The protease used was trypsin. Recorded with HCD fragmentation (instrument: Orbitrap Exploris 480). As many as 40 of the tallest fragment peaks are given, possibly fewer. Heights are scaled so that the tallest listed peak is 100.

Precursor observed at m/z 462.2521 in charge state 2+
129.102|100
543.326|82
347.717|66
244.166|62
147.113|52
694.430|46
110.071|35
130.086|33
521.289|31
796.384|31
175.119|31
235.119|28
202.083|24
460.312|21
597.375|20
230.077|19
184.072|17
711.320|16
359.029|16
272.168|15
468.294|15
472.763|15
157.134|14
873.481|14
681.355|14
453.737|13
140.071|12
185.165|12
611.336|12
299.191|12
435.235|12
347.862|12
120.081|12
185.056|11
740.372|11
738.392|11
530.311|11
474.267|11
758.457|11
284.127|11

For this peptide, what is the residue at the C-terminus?
Lysine (K).

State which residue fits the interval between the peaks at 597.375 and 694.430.
Between the peaks lies a gap of 97.055, matching proline (P), for which the residue mass is 97.053.

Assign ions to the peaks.
imm H (110.071), y1-H2O (129.102), y1-NH3 (130.086), y1 (147.113), a2 (202.083), b2 (230.077), y5^2 (299.191), y6^2 (347.717), internal PHVT (435.235), p-NH3^2 (453.737), y4 (460.312), y5 (597.375), y6 (694.430)

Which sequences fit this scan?
NDPHVTIK (confidence 0.95)

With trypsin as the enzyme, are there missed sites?
Missed sites: 0.

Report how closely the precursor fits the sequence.
Referenced to the computed m/z of 462.2509, the error is +2.6 ppm.